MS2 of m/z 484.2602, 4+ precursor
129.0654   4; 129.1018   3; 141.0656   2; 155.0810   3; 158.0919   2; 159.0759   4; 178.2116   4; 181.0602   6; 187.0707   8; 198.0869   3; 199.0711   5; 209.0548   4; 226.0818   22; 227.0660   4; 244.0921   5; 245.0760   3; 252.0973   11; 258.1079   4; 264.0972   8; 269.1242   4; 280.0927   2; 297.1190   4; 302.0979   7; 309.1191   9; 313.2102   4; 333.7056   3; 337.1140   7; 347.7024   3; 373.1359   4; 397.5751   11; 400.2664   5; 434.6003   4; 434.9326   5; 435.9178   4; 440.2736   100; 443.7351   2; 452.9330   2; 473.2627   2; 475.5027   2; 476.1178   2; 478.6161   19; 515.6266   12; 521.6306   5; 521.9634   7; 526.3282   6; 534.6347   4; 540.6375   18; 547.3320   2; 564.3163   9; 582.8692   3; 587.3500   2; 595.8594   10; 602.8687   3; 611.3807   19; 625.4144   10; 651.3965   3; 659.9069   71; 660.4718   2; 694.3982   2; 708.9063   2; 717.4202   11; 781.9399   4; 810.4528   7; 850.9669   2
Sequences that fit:
#1 ENAGEDPGLARQAPKPRK, probability 0.99
Modified residues: none; Theoretical neutral mass: 1933.0130 Da; Bonds covered: 10 of 17; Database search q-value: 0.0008; From protein: Dermcidin (DCD, P81605); Precursor neutral mass: 1933.012 Da; Order taken from the database: E1-N2, A10-A13, P14-K15, P16-K18
Annotation:
int AG: 129.0654
y1-H2O: 129.1018
int PG: 155.0810
int GE-CO: 159.0759
int GE: 187.0707
b2-H2O: 226.0818
b2-NH3: 227.0660
b2: 244.0921
int ED: 245.0760
int AGE: 258.1079
b3-H2O: 297.1190
int GED: 302.0979
y5 2+: 313.2102
int AGED: 373.1359
y3: 400.2664
y12 3+: 440.2736
y13 3+: 478.6161
y14 3+: 521.6306
y14 3+ M+1: 521.9634
y9 2+: 526.3282
y15 3+: 540.6375
y16 3+: 564.3163
y10 2+: 582.8692
y11-NH3 2+: 602.8687
y11 2+: 611.3807
y5: 625.4144
y12-NH3 2+: 651.3965
y12 2+: 659.9069
y13-NH3 2+: 708.9063
y13 2+: 717.4202
y14 2+: 781.9399
y15 2+: 810.4528

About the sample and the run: Species in the dataset: Homo sapiens and Rattus norvegicus. The study asks whether O-GlcNAcylation regulates stress granule formation in cardiomyocytes through the stress granule scaffold G3BP1. EGFP-tagged human G3BP1 was expressed in rat H9c2 cardiac cells, affinity purified, and the gel band was analysed by LC-MS/MS to map O-GlcNAc sites. Conditions of this sample: strain: H9c2; material: cardiomyoblast cells, GFP-Trap eluate gel band; genotype: overexpression of human EGFP-G3BP1 (adenovirus); dose: MOI 50; time: 24 h after transduction; medium: DMEM with 10% fetal bovine serum; extract: GFP-Trap pull-down, in-gel trypsin digest; fraction: gel bands a-b (~79 kDa doublet). Cleaved with trypsin. The spectra come from Orbitrap Fusion Lumos, and fragmentation was by HCD.